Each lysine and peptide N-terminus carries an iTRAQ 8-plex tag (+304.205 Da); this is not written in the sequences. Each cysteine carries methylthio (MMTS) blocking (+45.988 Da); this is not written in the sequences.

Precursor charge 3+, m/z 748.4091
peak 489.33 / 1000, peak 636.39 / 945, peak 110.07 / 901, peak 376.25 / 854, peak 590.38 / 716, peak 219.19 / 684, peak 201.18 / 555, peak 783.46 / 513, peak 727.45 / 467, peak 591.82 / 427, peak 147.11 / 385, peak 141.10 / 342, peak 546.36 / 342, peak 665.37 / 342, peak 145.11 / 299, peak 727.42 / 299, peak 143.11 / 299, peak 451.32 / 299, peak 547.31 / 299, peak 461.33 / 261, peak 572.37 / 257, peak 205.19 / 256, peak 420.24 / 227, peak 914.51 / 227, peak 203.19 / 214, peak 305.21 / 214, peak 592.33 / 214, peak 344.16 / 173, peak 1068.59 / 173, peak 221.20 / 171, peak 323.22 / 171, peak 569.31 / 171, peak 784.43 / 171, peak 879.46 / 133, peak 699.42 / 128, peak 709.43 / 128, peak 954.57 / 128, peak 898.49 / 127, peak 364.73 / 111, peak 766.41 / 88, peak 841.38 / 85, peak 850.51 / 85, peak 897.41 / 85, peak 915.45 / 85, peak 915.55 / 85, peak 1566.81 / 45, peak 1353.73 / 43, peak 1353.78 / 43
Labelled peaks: 110.07: imm. H, 305.21: tag ion, 376.25: b1+, 451.32: y1+, 489.33: b2+, 572.37: b3-H2O+, 590.38: b3+, 591.82: b8++, 636.39: y3+, 665.37: b9++, 709.43: b4-H2O+, 727.45: b4+, 783.46: y4+, 914.51: y5+, 954.57: b6+, 1068.59: b7+
Possible identities:
* AITHLNNNFMFGQK (0.99)
Modifications: only the fixed ones | Chemical formula: C87[13C]14H159N27[15N]2O26S | Theoretical neutral mass: 2242.2142 Da | Precursor error: -3.9 ppm | Matched intensity: 53% | Bond coverage: 11 of 13 | Neutral mass: 2242.205 Da | Order not shown by the fragments: L5-N6, G12-Q13

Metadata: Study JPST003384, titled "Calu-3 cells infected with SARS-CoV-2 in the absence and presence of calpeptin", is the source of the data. The biological source of the sample is Homo sapiens. Recorded for this sample: strain: Calu-3; material: cells. Protease for the digest: trypsin. MS used: TripleTOF 5600.